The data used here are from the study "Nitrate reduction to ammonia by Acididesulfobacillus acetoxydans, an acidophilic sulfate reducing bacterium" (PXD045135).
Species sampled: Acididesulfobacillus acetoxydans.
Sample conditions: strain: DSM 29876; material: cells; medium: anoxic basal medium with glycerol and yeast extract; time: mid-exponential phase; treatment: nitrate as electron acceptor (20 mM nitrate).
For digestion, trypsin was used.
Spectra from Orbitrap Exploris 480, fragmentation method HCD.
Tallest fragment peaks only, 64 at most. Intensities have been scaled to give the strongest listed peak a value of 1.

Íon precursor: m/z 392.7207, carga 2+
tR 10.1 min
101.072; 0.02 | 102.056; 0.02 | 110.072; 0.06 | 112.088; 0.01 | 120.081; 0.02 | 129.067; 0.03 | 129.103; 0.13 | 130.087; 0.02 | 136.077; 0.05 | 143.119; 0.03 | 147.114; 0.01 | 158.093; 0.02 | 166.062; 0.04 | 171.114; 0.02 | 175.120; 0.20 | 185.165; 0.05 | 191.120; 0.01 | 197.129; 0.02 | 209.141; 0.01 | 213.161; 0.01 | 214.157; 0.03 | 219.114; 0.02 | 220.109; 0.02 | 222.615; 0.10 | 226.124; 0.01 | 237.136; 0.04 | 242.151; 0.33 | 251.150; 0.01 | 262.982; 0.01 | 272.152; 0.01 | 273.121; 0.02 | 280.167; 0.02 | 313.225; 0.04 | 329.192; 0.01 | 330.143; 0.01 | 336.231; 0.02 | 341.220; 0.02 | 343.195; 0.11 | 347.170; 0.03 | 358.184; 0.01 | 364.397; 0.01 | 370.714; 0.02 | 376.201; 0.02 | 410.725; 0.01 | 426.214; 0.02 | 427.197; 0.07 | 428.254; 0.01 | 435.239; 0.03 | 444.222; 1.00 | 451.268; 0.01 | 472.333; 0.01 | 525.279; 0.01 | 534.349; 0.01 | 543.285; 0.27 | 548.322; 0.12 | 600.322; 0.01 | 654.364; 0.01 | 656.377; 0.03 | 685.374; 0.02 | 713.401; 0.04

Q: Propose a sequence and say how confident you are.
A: AGIVPGDR [0.99]

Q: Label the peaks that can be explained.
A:
ion	m/z
a2	101.072
imm(R-17)	112.088
b2	129.067
internal GI-28	143.119
y1-17	158.093
internal GI	171.114
y1	175.120
internal IV-28	185.165
internal VP	197.129
internal IV	213.161
a3	214.157
y4^2	222.615
b3	242.151
y5^2	272.152
y2-17	273.121
a4	313.225
y3-17	330.143
b4	341.220
y3	347.170
y4-18	426.214
y4-17	427.197
y4	444.222
y5-18	525.279
y6	656.377
y7	713.401

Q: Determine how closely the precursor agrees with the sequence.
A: Error +3.7 ppm vs. calculated m/z 392.7192.

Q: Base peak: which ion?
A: m/z 444.222 is labelled y4, which refers to the last 4 residues (PGDR), charge 1+.

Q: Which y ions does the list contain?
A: y1, y3, y4, y5, y6 and y7.